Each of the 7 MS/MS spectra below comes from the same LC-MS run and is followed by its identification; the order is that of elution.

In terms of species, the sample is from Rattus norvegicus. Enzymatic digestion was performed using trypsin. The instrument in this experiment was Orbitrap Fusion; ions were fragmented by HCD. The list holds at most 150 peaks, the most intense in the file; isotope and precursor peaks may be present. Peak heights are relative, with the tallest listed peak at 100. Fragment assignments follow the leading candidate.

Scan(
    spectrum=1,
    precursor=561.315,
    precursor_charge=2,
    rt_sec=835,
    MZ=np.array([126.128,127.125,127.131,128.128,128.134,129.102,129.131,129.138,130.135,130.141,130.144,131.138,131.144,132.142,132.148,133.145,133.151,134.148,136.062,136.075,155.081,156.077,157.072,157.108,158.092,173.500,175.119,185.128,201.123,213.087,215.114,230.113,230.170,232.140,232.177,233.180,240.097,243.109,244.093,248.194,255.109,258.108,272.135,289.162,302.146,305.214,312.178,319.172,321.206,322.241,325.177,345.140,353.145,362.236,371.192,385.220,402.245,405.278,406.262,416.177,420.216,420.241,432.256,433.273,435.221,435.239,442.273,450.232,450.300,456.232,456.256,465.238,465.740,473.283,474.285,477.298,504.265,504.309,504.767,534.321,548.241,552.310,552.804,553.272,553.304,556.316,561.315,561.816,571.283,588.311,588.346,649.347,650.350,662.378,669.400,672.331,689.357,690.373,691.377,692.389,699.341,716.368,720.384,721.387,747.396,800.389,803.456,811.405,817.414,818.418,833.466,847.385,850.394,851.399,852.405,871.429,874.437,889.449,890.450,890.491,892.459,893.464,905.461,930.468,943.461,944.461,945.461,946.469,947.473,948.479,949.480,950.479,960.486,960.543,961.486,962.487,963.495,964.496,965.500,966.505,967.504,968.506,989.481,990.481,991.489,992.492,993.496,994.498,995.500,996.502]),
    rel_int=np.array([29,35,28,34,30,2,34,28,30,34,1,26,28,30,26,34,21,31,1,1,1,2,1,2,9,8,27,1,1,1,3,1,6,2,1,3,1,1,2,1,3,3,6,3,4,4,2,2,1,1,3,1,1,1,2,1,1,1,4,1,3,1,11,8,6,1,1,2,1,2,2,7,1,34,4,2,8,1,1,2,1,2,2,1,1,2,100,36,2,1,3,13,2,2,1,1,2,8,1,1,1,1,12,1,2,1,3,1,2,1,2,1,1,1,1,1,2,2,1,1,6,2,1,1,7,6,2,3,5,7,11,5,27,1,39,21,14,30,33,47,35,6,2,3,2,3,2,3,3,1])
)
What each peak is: tag reporter at 126.128, tag reporter at 127.125, tag reporter at 127.131, tag reporter at 128.128, tag reporter at 128.134, tag reporter at 129.131, tag reporter at 129.138, tag reporter at 130.135, tag reporter at 130.141, tag reporter at 130.144, tag reporter at 131.138, tag reporter at 131.144, tag reporter at 132.142, tag reporter at 132.148, tag reporter at 133.145, tag reporter at 133.151, tag reporter at 134.148, y1-H2O+ at 157.108, y1-NH3+ at 158.092, y1+ at 175.119, y2-NH3+ at 272.135, y2+ at 289.162, tag ion at 305.214, y3-NH3+ at 385.220, y3+ at 402.245, b1+ at 406.262, y4-NH3+ at 456.256, y4+ at 473.283, y4+ M+1 at 474.285, b2+ at 534.321, prec-H2O++ at 552.310, prec-NH3++ at 552.804, prec-NH3++ M+1 at 553.304, prec++ at 561.315, prec++ M+1 at 561.816, y5-NH3+ at 571.283, y5+ at 588.311, b3+ at 649.347, b3+ M+1 at 650.350, a4+ at 692.389, y6-NH3+ at 699.341, y6+ at 716.368, b4+ at 720.384, b4+ M+1 at 721.387, b5+ at 833.466
Plausible peptides:
#1 (+304.21)-TQDAINR (confidence 99%)
Mods: a TMTpro tag on the N-terminus
Theoretical neutral mass: 1120.6161 Da
Precursor neutral mass: 1120.615 Da

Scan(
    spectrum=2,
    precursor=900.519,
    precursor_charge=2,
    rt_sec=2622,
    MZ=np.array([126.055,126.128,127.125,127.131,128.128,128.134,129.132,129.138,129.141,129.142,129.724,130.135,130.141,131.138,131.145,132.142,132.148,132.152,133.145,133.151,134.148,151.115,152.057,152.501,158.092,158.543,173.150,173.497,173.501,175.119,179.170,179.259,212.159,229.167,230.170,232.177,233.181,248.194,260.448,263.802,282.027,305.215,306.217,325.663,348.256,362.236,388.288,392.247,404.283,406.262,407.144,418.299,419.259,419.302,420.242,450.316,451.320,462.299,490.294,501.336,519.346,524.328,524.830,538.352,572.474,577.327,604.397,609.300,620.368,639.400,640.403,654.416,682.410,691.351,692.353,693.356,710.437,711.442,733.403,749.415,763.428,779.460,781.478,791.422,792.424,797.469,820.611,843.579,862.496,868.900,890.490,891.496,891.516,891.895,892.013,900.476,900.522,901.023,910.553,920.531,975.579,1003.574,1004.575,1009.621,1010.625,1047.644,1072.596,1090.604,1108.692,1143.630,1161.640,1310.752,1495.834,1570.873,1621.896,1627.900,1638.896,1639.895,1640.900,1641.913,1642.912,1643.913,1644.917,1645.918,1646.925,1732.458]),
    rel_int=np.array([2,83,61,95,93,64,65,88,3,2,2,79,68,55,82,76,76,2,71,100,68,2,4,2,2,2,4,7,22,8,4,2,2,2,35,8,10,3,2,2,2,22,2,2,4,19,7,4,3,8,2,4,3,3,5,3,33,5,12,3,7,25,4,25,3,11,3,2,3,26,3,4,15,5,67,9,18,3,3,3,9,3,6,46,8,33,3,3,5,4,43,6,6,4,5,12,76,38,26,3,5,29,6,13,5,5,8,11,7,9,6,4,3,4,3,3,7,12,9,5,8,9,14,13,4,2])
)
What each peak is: tag reporter at 126.128, tag reporter at 127.125, tag reporter at 127.131, tag reporter at 128.128, tag reporter at 128.134, tag reporter at 129.132, tag reporter at 129.138, tag reporter at 129.141, tag reporter at 129.142, tag reporter at 130.135, tag reporter at 130.141, tag reporter at 131.138, tag reporter at 131.145, tag reporter at 132.142, tag reporter at 132.148, tag reporter at 132.152, tag reporter at 133.145, tag reporter at 133.151, tag reporter at 134.148, tag ion at 305.215, tag ion M+1 at 306.217, b1+ at 362.236, y1+ at 451.320, a2+ at 462.299, b2+ at 490.294, y2+ at 538.352, b3+ at 577.327, y3+ at 639.400, y3+ M+1 at 640.403, b4+ at 692.353, b4+ M+1 at 693.356, y4+ at 710.437, y4+ M+1 at 711.442, a5+ at 763.428, y5-H2O+ at 779.460, b5+ at 791.422, b5+ M+1 at 792.424, y5+ at 797.469, a6+ at 862.496, b6+ at 890.490, b6+ M+1 at 891.496, prec-H2O++ at 891.516, prec-H2O++ M+1 at 892.013, prec++ at 900.522, prec++ M+1 at 901.023, y6+ at 910.553, a7+ at 975.579, b7+ at 1003.574, b7+ M+1 at 1004.575, y7+ at 1009.621, y7+ M+1 at 1010.625, b8-H2O+ at 1072.596, b8+ at 1090.604, y8+ at 1108.692, b9-H2O+ at 1143.630, b9+ at 1161.640, y10+ at 1310.752
Plausible peptides:
#1 (+304.21)-GQSDVVLSATSK(+304.21) (confidence 99%)
Mods: a TMTpro tag on the N-terminus and a TMTpro tag on K12
Theoretical neutral mass: 1799.0286 Da
Precursor neutral mass: 1799.023 Da

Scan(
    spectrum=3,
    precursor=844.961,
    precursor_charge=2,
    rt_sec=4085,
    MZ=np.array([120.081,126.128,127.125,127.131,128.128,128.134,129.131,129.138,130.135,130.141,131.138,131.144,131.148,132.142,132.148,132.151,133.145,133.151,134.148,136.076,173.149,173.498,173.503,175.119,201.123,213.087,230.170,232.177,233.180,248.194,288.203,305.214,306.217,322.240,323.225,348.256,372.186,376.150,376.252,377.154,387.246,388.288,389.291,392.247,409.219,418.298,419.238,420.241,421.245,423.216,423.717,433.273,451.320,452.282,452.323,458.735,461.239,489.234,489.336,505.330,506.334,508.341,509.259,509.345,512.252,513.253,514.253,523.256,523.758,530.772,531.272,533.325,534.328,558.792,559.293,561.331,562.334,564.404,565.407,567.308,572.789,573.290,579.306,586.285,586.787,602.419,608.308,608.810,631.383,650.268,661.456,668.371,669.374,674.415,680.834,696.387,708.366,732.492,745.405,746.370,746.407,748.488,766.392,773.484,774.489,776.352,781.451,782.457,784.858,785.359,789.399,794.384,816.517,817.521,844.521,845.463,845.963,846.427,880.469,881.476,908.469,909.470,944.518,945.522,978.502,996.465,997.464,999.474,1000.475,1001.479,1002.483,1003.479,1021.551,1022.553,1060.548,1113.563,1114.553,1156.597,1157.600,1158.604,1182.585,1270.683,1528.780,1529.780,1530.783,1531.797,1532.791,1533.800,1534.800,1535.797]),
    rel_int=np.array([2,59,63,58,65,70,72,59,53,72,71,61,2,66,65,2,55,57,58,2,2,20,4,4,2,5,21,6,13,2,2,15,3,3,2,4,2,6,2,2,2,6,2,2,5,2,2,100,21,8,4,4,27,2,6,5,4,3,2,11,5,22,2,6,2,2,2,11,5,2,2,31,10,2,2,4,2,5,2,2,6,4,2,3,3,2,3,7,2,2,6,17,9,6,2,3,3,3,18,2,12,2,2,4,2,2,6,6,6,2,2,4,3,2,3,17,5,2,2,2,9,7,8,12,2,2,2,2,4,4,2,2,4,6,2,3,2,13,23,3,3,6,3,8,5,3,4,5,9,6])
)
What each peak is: tag reporter at 126.128, tag reporter at 127.125, tag reporter at 127.131, tag reporter at 128.128, tag reporter at 128.134, tag reporter at 129.131, tag reporter at 129.138, tag reporter at 130.135, tag reporter at 130.141, tag reporter at 131.138, tag reporter at 131.144, tag reporter at 131.148, tag reporter at 132.142, tag reporter at 132.148, tag reporter at 132.151, tag reporter at 133.145, tag reporter at 133.151, tag reporter at 134.148, immonium Y at 136.076, int(PD) at 213.087, tag ion at 305.214, tag ion M+1 at 306.217, int(PDY) at 376.150, int(PDY) M+1 at 377.154, a1+ at 392.247, b1+ at 420.241, b1+ M+1 at 421.245, y1+ at 451.320, y1+ M+1 at 452.323, int(IPDY) at 489.234, a2+ at 505.330, a2+ M+1 at 506.334, y2+ at 508.341, y2+ M+1 at 509.345, b2+ at 533.325, b2+ M+1 at 534.328, y3+ at 668.371, y3+ M+1 at 669.374, b4+ at 745.405, b4+ M+1 at 746.407, y4+ at 781.451, y4+ M+1 at 782.457, a5+ at 880.469, a5+ M+1 at 881.476, b5+ at 908.469, b5+ M+1 at 909.470, y5+ at 944.518, b6+ at 1021.551, y7+ at 1156.597
Plausible peptides:
#1 (+304.21)-DIPDYLC(+57.02)GK(+304.21) (confidence 99%)
Mods: a TMTpro tag on the N-terminus, carbamidomethylation on C7 and a TMTpro tag on K9
Theoretical neutral mass: 1687.9100 Da
Precursor neutral mass: 1687.907 Da

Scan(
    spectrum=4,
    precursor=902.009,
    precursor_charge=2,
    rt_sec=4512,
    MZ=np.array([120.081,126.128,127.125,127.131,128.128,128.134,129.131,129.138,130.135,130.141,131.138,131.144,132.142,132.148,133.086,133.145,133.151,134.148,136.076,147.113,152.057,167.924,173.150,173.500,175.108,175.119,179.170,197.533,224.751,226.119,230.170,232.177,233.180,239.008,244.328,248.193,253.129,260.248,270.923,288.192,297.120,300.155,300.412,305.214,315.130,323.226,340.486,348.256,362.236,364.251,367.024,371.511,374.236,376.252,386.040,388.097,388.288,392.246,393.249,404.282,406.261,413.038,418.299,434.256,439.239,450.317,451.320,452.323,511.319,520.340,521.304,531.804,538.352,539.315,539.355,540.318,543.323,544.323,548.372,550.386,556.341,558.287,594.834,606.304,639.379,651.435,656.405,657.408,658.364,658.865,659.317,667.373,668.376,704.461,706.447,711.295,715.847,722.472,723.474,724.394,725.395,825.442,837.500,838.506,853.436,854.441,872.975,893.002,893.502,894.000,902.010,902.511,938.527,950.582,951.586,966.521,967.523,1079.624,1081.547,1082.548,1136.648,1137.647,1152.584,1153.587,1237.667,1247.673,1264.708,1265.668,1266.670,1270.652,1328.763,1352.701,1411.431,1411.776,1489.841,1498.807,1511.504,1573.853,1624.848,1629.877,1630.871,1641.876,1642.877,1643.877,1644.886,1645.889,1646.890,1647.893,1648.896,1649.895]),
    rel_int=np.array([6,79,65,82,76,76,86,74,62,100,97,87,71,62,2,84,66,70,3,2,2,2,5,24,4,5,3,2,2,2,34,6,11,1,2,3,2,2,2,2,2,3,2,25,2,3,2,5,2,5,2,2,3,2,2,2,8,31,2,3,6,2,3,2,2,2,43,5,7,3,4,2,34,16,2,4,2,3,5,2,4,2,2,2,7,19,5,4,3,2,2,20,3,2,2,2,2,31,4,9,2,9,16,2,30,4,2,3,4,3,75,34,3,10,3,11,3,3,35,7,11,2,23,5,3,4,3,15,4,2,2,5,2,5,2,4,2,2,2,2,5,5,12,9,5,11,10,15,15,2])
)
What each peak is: immonium F at 120.081, tag reporter at 126.128, tag reporter at 127.125, tag reporter at 127.131, tag reporter at 128.128, tag reporter at 128.134, tag reporter at 129.131, tag reporter at 129.138, tag reporter at 130.135, tag reporter at 130.141, tag reporter at 131.138, tag reporter at 131.144, tag reporter at 132.142, tag reporter at 132.148, tag reporter at 133.145, tag reporter at 133.151, tag reporter at 134.148, int(QGE-H2O) at 297.120, int(GEI) at 300.155, tag ion at 305.214, int(QGE) at 315.130, a1+ at 364.251, b1+ at 392.246, b1+ M+1 at 393.249, y1+ at 451.320, y1+ M+1 at 452.323, a2+ at 511.319, y2-H2O+ at 520.340, b2-H2O+ at 521.304, y7-NH3++ at 531.804, y2+ at 538.352, b2+ at 539.315, y2+ M+1 at 539.355, b2+ M+1 at 540.318, a3+ at 639.379, y3+ at 651.435, b3+ at 667.373, b3+ M+1 at 668.376, y4-H2O+ at 704.461, y4+ at 722.472, y4+ M+1 at 723.474, b4+ at 724.394, b4+ M+1 at 725.395, a5+ at 825.442, y5+ at 837.500, y5+ M+1 at 838.506, b5+ at 853.436, b5+ M+1 at 854.441, prec-H2O++ at 893.002, prec-NH3++ at 893.502, prec-NH3++ M+1 at 894.000, prec++ at 902.010, prec++ M+1 at 902.511, a6+ at 938.527, y6+ at 950.582, y6+ M+1 at 951.586, b6+ at 966.521, b6+ M+1 at 967.523, y7+ at 1079.624, b7+ at 1081.547, b7+ M+1 at 1082.548, y8+ at 1136.648, y8+ M+1 at 1137.647, b8+ at 1152.584, b8+ M+1 at 1153.587, a9+ at 1237.667, y9+ at 1264.708, b9+ at 1265.668, b9+ M+1 at 1266.670, b10+ at 1352.701, y10+ at 1411.776
Plausible peptides:
#1 (+304.21)-SFQGEIDALSK(+304.21) (confidence 99%)
Mods: a TMTpro tag on the N-terminus and a TMTpro tag on K11
Theoretical neutral mass: 1802.0071 Da
Precursor neutral mass: 1802.003 Da

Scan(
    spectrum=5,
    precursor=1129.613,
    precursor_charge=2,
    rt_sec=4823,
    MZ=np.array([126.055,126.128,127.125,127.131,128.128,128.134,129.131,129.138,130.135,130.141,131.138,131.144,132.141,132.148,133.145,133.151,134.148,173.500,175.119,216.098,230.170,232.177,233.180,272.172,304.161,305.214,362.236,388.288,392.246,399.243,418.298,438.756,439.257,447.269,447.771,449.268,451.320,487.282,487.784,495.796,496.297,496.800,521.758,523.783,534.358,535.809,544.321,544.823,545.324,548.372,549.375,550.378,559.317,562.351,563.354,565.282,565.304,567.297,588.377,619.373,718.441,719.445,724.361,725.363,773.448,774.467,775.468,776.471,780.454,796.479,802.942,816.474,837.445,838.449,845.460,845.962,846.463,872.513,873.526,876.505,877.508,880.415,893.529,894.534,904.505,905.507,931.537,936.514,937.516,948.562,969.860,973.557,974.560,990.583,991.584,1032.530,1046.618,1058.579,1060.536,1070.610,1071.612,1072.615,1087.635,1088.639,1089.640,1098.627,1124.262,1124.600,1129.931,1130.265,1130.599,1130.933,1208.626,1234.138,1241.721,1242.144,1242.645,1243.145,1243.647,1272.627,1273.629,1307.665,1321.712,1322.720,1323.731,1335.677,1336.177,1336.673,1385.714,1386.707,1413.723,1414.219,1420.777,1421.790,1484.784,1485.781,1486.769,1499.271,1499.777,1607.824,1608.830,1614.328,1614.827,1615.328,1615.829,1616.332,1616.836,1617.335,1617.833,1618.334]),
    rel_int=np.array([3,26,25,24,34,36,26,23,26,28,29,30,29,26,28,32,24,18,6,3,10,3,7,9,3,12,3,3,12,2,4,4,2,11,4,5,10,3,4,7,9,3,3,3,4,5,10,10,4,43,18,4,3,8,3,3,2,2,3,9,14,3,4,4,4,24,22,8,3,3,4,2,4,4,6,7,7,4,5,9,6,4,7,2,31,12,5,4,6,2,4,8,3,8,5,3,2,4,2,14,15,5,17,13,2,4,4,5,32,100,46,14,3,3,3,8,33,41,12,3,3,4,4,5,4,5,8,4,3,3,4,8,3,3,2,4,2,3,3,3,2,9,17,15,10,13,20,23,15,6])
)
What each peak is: tag reporter at 126.128, tag reporter at 127.125, tag reporter at 127.131, tag reporter at 128.128, tag reporter at 128.134, tag reporter at 129.131, tag reporter at 129.138, tag reporter at 130.135, tag reporter at 130.141, tag reporter at 131.138, tag reporter at 131.144, tag reporter at 132.141, tag reporter at 132.148, tag reporter at 133.145, tag reporter at 133.151, tag reporter at 134.148, tag ion at 305.214, b1+ at 362.236, y1+ at 451.320, y2+ at 548.372, y2+ M+1 at 549.375, y2+ M+2 at 550.378, y4+ at 774.467, y4+ M+1 at 775.468, y4+ M+2 at 776.471, y5+ at 873.526, b6+ at 937.516, b9+ at 1272.627, b9+ M+1 at 1273.629, y9+ at 1321.712, y9+ M+1 at 1322.720, y9+ M+2 at 1323.731, b10+ at 1385.714, b10+ M+1 at 1386.707, y10+ at 1420.777, y10+ M+1 at 1421.790, b11+ at 1484.784
Plausible peptides:
#1 (+304.21)-GM(+15.99)DTLVGYDLVPEPK(+304.21) (confidence 90%)
#2 (+304.21)-GM(+15.99)NTLVGYDLVPEPK(+304.21) selected as M+1 (confidence 10%)
Mods: a TMTpro tag on the N-terminus, oxidation on M2 and a TMTpro tag on K15
Theoretical neutral mass: 2257.2161 Da
Precursor neutral mass: 2257.211 Da

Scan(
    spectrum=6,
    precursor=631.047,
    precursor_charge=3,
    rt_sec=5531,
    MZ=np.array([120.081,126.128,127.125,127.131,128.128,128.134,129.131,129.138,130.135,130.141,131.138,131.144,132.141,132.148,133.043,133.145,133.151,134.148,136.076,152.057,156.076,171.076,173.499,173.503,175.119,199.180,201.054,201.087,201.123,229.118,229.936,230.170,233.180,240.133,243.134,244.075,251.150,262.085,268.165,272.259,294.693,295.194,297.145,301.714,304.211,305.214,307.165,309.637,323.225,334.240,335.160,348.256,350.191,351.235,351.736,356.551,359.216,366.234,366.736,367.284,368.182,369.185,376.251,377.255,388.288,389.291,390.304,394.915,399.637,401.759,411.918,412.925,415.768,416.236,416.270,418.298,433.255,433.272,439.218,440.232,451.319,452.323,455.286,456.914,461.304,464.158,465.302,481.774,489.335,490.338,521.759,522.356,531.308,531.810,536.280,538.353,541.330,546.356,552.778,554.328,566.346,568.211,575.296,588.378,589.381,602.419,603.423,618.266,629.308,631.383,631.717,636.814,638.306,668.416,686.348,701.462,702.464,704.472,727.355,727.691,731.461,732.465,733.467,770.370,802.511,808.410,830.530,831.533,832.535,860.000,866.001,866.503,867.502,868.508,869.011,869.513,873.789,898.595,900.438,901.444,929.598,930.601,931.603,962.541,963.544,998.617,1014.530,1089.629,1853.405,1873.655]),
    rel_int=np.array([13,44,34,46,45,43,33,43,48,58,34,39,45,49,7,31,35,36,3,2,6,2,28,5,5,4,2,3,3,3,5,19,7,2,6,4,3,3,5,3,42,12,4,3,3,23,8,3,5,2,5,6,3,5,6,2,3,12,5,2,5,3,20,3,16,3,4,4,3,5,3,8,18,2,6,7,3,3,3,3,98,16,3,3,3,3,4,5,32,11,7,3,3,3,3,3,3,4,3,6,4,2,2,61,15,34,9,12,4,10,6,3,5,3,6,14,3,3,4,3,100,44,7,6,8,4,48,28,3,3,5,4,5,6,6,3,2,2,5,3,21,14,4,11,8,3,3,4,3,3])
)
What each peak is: tag reporter at 126.128, tag reporter at 127.125, tag reporter at 127.131, tag reporter at 128.128, tag reporter at 128.134, tag reporter at 129.131, tag reporter at 129.138, tag reporter at 130.135, tag reporter at 130.141, tag reporter at 131.138, tag reporter at 131.144, tag reporter at 132.141, tag reporter at 132.148, immonium C(cam) at 133.043, tag reporter at 133.145, tag reporter at 133.151, tag reporter at 134.148, int(EV-CO) at 201.123, int(EV) at 229.118, int(LE) at 243.134, int(C(+57.02)T-H2O) at 244.075, int(LH) at 251.150, int(C(+57.02)T) at 262.085, y2++ at 294.693, y2++ M+1 at 295.194, tag ion at 305.214, a1+ at 348.256, y3++ at 351.235, b1+ at 376.251, b1+ M+1 at 377.255, y4++ at 401.759, y1+ at 451.319, y1+ M+1 at 452.323, int(LLEV) at 455.286, y5++ at 481.774, b2+ at 489.335, b2+ M+1 at 490.338, y6++ at 531.308, y6++ M+1 at 531.810, y2+ at 588.378, y2+ M+1 at 589.381, b3+ at 602.419, b3+ M+1 at 603.423, y3+ at 701.462, y3+ M+1 at 702.464, b4+ at 731.461, b4+ M+1 at 732.465, b4+ M+2 at 733.467, y4+ at 802.511, b5+ at 830.530, b5+ M+1 at 831.533, b5+ M+2 at 832.535, b6+ at 929.598, b6+ M+1 at 930.601, b6+ M+2 at 931.603, y5+ at 962.541, y5+ M+1 at 963.544, b7+ at 1089.629
Plausible peptides:
#1 (+304.21)-ALLEVVC(+57.02)TLHK(+304.21) (confidence 99%)
Mods: a TMTpro tag on the N-terminus, carbamidomethylation on C7 and a TMTpro tag on K11
Theoretical neutral mass: 1890.1258 Da
Precursor neutral mass: 1890.119 Da

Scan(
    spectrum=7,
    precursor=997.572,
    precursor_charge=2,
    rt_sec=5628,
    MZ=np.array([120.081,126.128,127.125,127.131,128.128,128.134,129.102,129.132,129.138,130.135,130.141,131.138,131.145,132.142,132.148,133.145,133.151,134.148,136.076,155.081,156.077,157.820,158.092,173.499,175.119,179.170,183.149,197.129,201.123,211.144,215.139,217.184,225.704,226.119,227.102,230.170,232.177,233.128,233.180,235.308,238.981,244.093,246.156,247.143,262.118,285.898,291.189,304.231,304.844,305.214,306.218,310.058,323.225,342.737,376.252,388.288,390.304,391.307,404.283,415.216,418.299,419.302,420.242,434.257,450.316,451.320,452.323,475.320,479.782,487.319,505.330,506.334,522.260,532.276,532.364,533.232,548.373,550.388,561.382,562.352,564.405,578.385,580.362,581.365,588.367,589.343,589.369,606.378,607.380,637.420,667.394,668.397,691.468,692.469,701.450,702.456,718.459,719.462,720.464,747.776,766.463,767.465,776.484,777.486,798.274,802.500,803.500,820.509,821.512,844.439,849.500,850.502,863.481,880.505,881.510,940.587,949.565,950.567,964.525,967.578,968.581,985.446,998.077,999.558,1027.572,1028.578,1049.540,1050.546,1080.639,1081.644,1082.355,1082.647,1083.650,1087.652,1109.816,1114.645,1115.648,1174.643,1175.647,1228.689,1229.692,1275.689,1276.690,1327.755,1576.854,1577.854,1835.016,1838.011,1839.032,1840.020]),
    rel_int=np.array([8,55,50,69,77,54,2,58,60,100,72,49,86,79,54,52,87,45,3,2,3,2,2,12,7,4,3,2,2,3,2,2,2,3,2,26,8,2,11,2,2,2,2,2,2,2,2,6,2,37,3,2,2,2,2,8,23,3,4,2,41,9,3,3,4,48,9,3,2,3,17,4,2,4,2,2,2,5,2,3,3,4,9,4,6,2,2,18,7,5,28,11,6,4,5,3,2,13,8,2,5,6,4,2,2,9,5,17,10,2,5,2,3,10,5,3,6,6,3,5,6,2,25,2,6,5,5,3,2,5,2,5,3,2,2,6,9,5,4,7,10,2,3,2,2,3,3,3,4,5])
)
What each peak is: immonium F at 120.081, tag reporter at 126.128, tag reporter at 127.125, tag reporter at 127.131, tag reporter at 128.128, tag reporter at 128.134, tag reporter at 129.132, tag reporter at 129.138, tag reporter at 130.135, tag reporter at 130.141, tag reporter at 131.138, tag reporter at 131.145, tag reporter at 132.142, tag reporter at 132.148, tag reporter at 133.145, tag reporter at 133.151, tag reporter at 134.148, int(TL-H2O) at 197.129, int(TL) at 215.139, int(FN) at 262.118, tag ion at 305.214, tag ion M+1 at 306.218, a1+ at 390.304, a1+ M+1 at 391.307, b1+ at 418.299, b1+ M+1 at 419.302, y1+ at 451.320, y1+ M+1 at 452.323, b2-H2O+ at 487.319, b2+ at 505.330, b2+ M+1 at 506.334, y2-H2O+ at 562.352, a3+ at 578.385, y2+ at 580.362, y2+ M+1 at 581.365, b3-H2O+ at 588.367, b3-H2O+ M+1 at 589.369, b3+ at 606.378, b3+ M+1 at 607.380, y3+ at 667.394, y3+ M+1 at 668.397, a4+ at 691.468, a4+ M+1 at 692.469, b4-H2O+ at 701.450, b4-H2O+ M+1 at 702.456, b4+ at 719.462, b4+ M+1 at 720.464, y4+ at 766.463, b5-H2O+ at 802.500, b5-H2O+ M+1 at 803.500, b5+ at 820.509, b5+ M+1 at 821.512, y5-NH3+ at 863.481, y5+ at 880.505, y5+ M+1 at 881.510, b6-H2O+ at 949.565, b6-H2O+ M+1 at 950.567, b6+ at 967.578, y6+ at 1027.572, y6+ M+1 at 1028.578, b7+ at 1114.645, y7+ at 1174.643, y7+ M+1 at 1175.647, b8+ at 1228.689, y8+ at 1275.689, y8+ M+1 at 1276.690, b9+ at 1327.755, y11+ at 1576.854, y11+ M+1 at 1577.854
Plausible peptides:
#1 (+304.21)-ISTLTFFNVSEK(+304.21) (confidence 99%)
Mods: a TMTpro tag on the N-terminus and a TMTpro tag on K12
Theoretical neutral mass: 1993.1381 Da
Precursor neutral mass: 1993.129 Da